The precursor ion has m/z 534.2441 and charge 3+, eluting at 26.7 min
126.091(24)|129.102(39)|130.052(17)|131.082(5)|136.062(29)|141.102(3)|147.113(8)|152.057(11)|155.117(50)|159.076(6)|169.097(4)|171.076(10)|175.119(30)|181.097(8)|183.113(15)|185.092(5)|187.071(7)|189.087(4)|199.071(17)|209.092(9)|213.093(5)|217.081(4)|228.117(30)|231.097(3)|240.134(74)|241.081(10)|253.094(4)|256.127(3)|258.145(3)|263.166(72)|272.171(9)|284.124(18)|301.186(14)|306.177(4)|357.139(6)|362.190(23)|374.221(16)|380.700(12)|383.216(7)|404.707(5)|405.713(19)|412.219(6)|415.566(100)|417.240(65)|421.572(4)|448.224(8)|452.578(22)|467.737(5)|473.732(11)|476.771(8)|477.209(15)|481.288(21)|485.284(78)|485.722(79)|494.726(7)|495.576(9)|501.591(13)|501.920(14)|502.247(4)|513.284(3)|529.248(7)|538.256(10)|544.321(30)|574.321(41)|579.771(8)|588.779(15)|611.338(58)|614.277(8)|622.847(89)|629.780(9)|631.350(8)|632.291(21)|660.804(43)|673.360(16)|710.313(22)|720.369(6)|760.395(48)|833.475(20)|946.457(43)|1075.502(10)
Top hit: M[Oxidation]IT[Phospho]RGWEGWGRR
Conf.: 90%
Elemental formula: C66H102N23O20PS | Theoretical neutral mass: 1599.7130 Da | Precursor error: -1.6 ppm | Share of listed intensity explained: 13% | Bond coverage: 6 of 11 | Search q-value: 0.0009 | From protein: Putative uncharacterized protein PRO2289 (PRO2289, Q9P1D8) | Location: 2-13 | Taxon: Homo sapiens | Measured neutral mass: 1599.710 Da
Labelled peaks:
mz,ion
175.119,y1
380.700,y6^2
473.732,y7^2
501.591,prec-H3PO4^3
502.247,y8^2
574.321,y4
631.350,y5
760.395,y6
946.457,y7

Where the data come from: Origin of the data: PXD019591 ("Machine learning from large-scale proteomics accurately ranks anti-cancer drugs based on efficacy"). The sample comes from Homo sapiens. Proteomic and phosphoproteomic profiling of a panel of AML, esophageal and hepatocellular carcinoma cell lines, each grown in three independent cultures, to train a machine learning model that ranks anti-cancer drugs by efficacy. Runs are basal profiles without drug treatment. Experimental condition: material: cancer cell line. The protein sample was treated with trypsin for digestion. The instrument used was Q Exactive Plus.